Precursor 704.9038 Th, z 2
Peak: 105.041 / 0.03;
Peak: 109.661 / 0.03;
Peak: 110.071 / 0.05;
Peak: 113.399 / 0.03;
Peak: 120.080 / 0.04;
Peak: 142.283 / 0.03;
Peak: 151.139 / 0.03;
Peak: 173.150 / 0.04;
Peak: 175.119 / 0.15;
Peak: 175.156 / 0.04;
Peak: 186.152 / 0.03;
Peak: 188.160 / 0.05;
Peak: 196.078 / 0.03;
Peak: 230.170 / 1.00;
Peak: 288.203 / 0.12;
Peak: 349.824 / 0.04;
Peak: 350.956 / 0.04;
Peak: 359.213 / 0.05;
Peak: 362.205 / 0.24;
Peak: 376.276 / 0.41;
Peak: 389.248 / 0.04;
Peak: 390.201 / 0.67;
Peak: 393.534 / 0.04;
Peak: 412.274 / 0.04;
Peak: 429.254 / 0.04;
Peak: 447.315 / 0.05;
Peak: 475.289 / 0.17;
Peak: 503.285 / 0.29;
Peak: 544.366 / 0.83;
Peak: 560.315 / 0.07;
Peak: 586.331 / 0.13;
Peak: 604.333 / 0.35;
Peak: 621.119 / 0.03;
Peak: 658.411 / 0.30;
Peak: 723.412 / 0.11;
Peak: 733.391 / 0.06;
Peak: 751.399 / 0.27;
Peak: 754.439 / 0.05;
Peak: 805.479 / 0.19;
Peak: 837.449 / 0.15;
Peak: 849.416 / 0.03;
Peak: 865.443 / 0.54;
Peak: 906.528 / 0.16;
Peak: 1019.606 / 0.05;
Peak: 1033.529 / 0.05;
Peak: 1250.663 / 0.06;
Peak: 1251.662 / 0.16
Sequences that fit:
  (tmt)-C(cam)LTFNPAK(tmt) (prob. 99%)
Modifications: a TMT 6/10/11-plex tag on the N-terminus, carbamidomethylation on C1 and a TMT 6/10/11-plex tag on K8 | Formula: C58[13C]8H107N13[15N]2O16S | Error: -1.4 ppm | Intensity explained: 82% | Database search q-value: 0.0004 | From protein: Cyclin-dependent kinase 6 (CDK6, Q00534)
What each peak is: {"376.28": "y1", "447.32": "y2", "544.37": "y3", "658.41": "y4", "805.48": "y5", "906.53": "y6", "1019.61": "y7", "390.20": "b1", "503.29": "b2", "604.33": "b3", "751.40": "b4", "865.44": "b5", "1033.53": "b7", "586.33": "b3-18", "733.39": "b4-18", "362.21": "a1", "475.29": "a2", "723.41": "a4", "837.45": "a5", "120.08": "Imm-F", "230.17": "whole tag"}

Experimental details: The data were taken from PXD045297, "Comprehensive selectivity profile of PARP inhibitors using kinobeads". This one is from Homo sapiens. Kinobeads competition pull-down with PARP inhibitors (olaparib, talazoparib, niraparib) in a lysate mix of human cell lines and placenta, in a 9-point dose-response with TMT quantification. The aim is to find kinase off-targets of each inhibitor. Recorded for this sample: material: lysate mix of HEK293, K-562, HepG2 cells and placenta; method: kinobeads pull-down, TMT labelled. Proteolysis was carried out with trypsin.